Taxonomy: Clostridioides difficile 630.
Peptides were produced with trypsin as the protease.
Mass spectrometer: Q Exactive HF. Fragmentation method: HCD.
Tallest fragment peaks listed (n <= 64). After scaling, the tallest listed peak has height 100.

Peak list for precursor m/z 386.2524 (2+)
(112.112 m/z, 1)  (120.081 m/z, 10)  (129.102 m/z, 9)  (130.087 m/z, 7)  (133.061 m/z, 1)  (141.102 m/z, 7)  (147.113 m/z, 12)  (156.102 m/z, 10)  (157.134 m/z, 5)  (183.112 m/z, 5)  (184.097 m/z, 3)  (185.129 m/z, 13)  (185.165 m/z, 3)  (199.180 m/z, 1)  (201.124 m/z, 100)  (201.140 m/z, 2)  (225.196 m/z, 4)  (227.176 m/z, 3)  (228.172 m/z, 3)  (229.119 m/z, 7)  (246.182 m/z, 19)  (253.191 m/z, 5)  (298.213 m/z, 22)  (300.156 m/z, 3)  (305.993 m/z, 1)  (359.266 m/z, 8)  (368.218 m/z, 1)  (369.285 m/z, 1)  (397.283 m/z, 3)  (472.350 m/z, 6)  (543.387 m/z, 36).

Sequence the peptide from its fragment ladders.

With a charge of 2+, the precursor at m/z 386.2524 amounts to 770.490 Da as a neutral molecule.

y ladder (C-terminus first), start = water + proton (19.018):
y1 147.113: +128.095 = K
y2 246.182: +99.069 = V
y3 359.266: +113.084 = L/I
y4 472.350: +113.084 = L/I
y5 543.387: +71.037 = A
MH+ exceeds the last y ion by 228.11, corresponding to a gap that fits D + L/I, or E + V, or M + P (order open)

b ions, from the N-terminus, starting at a proton (1.007):
b2 229.119: +228.112 = a gap that fits D + L/I, or E + V, or M + P (order open)
b3 300.156: +71.037 = A

From these steps alone: (228.112 Da)ALLVK. Leu and Ile weigh the same, so both are written L.

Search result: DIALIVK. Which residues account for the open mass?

- DI: calculated 228.111, observed 228.112
Total: 770.490 Da calculated, 770.490 Da from the precursor.

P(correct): 98%
Identified fragments: y1-H2O 129.10, y1-NH3 130.09, y1 147.11, internal IA-CO 157.13, internal IA 185.13, internal LI-CO 199.18, a2 201.12, internal LI 227.18, y2-H2O 228.17, b2 229.12, y2 246.18, internal IAL 298.21, b3 300.16, y3 359.27, internal ALIV 397.28, y4 472.35, y5 543.39